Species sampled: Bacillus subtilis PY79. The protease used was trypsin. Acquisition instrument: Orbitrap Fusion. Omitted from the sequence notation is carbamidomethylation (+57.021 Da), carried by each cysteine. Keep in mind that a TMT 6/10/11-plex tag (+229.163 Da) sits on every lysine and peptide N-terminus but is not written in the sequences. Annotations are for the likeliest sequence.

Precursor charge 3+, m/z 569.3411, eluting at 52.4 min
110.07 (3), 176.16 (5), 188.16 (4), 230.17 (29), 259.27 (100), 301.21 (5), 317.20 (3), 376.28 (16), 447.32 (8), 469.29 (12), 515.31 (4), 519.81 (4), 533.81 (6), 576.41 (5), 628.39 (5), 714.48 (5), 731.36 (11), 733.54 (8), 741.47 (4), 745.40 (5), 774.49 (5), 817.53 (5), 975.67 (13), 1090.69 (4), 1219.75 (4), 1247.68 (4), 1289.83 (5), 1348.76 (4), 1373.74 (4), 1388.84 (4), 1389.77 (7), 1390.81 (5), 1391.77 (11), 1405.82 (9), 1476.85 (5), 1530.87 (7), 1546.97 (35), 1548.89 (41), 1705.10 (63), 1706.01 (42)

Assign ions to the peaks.
230.17 is whole tag, 301.21 is b1, 376.28 is y1, 731.36 is b4, 733.54 is y2, 975.67 is y4, 1090.69 is y5, 1219.75 is y6, 1405.82 is y7

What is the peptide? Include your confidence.
AWEDLEKK
Certainty: 99%
Other possibilities: none close